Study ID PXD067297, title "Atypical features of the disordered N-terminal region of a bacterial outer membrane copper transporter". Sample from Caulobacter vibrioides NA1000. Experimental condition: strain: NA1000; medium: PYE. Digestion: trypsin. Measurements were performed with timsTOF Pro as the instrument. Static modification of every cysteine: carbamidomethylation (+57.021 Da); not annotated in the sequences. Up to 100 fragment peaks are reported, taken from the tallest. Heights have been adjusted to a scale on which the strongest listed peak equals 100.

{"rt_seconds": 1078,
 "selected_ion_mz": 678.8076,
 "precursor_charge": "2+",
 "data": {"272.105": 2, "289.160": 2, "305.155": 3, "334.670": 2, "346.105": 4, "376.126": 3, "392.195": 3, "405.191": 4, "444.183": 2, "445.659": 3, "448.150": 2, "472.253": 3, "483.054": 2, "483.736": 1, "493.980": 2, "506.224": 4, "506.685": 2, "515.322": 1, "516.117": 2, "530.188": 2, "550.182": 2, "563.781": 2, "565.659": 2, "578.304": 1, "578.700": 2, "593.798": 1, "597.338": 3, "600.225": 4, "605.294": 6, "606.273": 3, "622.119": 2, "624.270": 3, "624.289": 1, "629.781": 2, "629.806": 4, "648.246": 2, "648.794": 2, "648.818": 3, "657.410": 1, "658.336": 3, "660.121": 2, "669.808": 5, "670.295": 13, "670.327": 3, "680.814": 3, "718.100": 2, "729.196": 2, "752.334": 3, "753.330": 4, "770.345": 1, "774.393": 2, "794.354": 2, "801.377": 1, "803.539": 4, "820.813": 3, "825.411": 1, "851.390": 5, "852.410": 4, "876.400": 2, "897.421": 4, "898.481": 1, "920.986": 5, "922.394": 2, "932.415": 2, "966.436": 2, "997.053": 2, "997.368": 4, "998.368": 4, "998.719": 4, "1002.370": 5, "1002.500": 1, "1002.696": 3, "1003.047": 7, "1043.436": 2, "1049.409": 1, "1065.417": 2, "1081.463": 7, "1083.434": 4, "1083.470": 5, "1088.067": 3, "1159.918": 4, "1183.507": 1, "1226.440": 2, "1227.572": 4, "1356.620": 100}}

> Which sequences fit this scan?
FKDDVQYGDNR
How sure: 99%

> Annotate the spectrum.
289.160: y2, 444.183: y4-NH3, 506.224: b4, 605.294: b5, 606.273: y5-H2O, 624.270: y5, 669.808: prec-H2O^2, 670.295: prec-NH3^2, 752.334: y6, 851.390: y7, 966.436: y8, 1081.463: y9, 1356.620: prec

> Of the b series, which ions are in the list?
b4 and b5.